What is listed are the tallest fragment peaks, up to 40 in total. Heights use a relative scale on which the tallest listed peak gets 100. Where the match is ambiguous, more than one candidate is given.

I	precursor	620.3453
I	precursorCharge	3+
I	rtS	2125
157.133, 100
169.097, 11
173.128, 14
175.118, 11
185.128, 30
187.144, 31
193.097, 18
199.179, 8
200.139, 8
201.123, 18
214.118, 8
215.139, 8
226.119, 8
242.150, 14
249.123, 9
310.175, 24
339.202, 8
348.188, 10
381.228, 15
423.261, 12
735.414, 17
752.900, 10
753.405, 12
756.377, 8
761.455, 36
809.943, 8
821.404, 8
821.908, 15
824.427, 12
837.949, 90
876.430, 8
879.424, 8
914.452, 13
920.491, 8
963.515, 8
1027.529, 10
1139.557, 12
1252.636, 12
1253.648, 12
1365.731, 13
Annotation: 310.18 [y2 +YK], 423.26 [y3 +I], 761.46 [y7], 381.23 [y7^2], 752.90 [y14^2], 837.95 [y16^2 +GI], 185.13 [b2 +AI], 242.15 [b3 +G], 1027.53 [b10], 157.13 [a2], 169.10 [internal AP], 226.12 [internal PAG], 339.20 [internal PAGI], 753.41 [y14^2 iso1]
Ranking:
* AIGIDRWGASAPAGIIYK (probable)
Modifications: none; Calculated monoisotopic mass: 1858.0101 Da; Mass error: +2.1 ppm; Matched intensity: 55%; Bond coverage: 7 of 17; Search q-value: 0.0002; Precursor neutral mass: 1858.014 Da; Order not shown by the fragments: A1-I2, D5-S10, P12-I15, Y17-K18

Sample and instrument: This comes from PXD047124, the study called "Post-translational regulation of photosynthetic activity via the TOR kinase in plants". The sample originates from Nicotiana benthamiana. Sample details: material: leaf. The protease used was trypsin. Fragment spectra were generated by HCD and measured on Q Exactive.